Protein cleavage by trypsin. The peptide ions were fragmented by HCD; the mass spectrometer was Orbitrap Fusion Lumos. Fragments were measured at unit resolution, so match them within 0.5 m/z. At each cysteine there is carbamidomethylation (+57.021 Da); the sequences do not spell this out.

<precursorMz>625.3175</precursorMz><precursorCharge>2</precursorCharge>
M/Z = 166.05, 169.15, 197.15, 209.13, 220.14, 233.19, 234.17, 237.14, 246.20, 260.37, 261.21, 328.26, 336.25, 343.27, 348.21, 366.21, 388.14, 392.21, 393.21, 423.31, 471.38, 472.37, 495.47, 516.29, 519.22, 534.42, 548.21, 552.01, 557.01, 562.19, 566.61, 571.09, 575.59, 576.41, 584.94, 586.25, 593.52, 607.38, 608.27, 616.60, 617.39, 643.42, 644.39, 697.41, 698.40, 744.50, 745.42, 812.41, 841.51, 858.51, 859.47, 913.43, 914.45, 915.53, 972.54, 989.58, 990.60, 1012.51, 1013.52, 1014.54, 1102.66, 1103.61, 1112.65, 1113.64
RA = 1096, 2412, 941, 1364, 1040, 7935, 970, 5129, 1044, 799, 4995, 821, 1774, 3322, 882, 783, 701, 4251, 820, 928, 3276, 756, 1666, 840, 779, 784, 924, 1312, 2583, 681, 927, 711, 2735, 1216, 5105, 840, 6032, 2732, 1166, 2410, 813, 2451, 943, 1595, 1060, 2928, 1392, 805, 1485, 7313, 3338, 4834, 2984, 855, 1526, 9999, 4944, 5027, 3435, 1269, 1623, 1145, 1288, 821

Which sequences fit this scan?
M[Oxidation]LMNTGDKPVK
Chance of being right: 0.99

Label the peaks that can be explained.
y9	989.58
a2	233.19
y8	858.51
b2	261.21
y9 isotope	990.60
b3	392.21
y8 isotope	859.47
y3	343.27
y4	471.38
y7	744.50
b5	607.38
y6	643.42
p-18^2+	616.60
y9^2+	495.47
y10	1102.66
y9-17	972.54
y8-17	841.51
y7 isotope	745.42
y10^2+	552.01
b5 isotope	608.27
y2	246.20
y6 isotope	644.39
b3 isotope	393.21
y4 isotope	472.37

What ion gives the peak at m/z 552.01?
At m/z 552.01 the ion is y10^2+, which denotes the last 10 residues (LMNTGDKPVK), charge 2+.

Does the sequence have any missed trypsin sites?
Missed cleavages: none.

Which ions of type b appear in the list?
b2, b3 and b5.

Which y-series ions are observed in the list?
y2, y3, y4, y6, y7, y8, y9 and y10.